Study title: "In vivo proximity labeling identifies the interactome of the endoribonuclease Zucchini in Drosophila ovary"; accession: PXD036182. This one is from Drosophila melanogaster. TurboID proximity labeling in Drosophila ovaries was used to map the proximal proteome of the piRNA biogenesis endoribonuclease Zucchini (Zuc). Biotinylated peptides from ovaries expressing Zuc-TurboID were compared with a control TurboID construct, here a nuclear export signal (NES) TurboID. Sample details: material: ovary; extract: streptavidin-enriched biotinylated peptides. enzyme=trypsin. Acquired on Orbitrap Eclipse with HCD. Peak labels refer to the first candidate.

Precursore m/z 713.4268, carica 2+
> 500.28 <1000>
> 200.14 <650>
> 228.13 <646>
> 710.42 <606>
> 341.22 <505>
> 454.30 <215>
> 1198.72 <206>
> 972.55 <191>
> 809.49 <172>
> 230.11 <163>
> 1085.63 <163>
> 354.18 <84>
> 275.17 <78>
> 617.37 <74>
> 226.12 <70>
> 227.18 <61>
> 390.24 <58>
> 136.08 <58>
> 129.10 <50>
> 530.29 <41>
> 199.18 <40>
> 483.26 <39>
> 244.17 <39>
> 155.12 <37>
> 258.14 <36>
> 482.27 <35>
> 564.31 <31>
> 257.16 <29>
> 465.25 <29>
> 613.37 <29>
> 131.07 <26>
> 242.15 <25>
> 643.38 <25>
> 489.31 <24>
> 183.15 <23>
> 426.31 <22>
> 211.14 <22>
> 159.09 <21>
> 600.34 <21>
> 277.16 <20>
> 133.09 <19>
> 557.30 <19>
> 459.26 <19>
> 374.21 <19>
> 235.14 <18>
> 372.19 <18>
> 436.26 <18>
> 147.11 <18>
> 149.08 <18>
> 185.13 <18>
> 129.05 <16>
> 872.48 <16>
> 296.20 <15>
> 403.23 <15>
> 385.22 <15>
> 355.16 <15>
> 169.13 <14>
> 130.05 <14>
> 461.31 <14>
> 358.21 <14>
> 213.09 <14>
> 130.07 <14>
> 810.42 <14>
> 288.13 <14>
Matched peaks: 129.10 -> y1-H2O, 136.08 -> immonium Y, 147.11 -> y1, 183.15 -> internal PI-CO, 199.18 -> internal II-CO, 200.14 -> a2, 211.14 -> internal PI, 226.12 -> internal PQ, 227.18 -> internal II, 228.13 -> b2, 257.16 -> y2-H2O, 258.14 -> y2-NH3, 275.17 -> y2, 277.16 -> internal IY, 341.22 -> b3, 354.18 -> internal PQQ, 385.22 -> y3-H2O, 390.24 -> internal IIY, 403.23 -> y3, 426.31 -> a4, 436.26 -> internal PIPQ, 454.30 -> b4, 482.27 -> y4-H2O, 483.26 -> y4-NH3, 489.31 -> internal VIIY, 500.28 -> y4, 564.31 -> internal PIPQQ, 613.37 -> y5, 617.37 -> b5, 710.42 -> y6, 809.49 -> y7, 972.55 -> y8, 1085.63 -> y9, 1198.72 -> y10
Top candidate: [Carbamidomethyl]-AVIIYVPIPQQK
Reliability: moderate, 70%
Neutral mass: 1424.839 Da